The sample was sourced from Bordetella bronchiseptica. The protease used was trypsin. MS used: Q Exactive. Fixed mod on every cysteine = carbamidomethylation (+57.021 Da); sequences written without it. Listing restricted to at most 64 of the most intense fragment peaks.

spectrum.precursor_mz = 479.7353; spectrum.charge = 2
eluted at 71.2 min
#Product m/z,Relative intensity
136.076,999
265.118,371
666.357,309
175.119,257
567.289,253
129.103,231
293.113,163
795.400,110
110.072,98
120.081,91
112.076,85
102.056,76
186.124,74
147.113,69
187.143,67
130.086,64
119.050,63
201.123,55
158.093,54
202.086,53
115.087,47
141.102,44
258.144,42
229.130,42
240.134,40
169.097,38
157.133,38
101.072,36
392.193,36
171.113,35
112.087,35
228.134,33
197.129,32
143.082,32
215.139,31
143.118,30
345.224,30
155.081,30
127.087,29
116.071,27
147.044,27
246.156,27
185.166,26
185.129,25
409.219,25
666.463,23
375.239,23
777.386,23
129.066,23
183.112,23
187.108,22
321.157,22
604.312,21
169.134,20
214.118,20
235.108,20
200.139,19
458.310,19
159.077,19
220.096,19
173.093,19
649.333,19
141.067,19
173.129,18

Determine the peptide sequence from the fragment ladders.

The neutral mass calculated from the precursor m/z 479.7353 and charge 2+ is 957.456 Da.

The y series is read from the C-terminus and starts from water plus a proton (19.018):
y1 175.119: +156.101 = R
y2 246.156: +71.037 = A
y3 409.219: +163.063 = Y
y5 567.289: +158.070 = a gap that fits A + S, or G + T (order open)
y6 666.357: +99.068 = V
y7 795.400: +129.043 = E
Taking the last y ion from MH+ leaves 163.06 = Y

Partial sequence: YEV[gap 158.070]YAR.

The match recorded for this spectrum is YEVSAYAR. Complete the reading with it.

SA weighs 158.069, for the gap of 158.070.
Total: 957.456 Da calculated, 957.456 Da from the precursor.

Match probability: 0.99
Ion assignments: 175.119 = y1 | 246.156 = y2 | 409.219 = y3 | 567.289 = y5 | 666.357 = y6 | 795.400 = y7 | 293.113 = b2 | 158.093 = y1-NH3 | 229.130 = y2-NH3 | 392.193 = y3-NH3 | 649.333 = y6-NH3 | 777.386 = y7-H2O | 265.118 = a2 | 141.067 = int SA-H2O | 159.077 = int SA | 169.097 = int VS-H2O | 187.108 = int VS | 235.108 = int AY | 240.134 = int VSA-H2O | 258.144 = int VSA | 102.056 = E immonium | 112.087 = R-NH3 immonium | 136.076 = Y immonium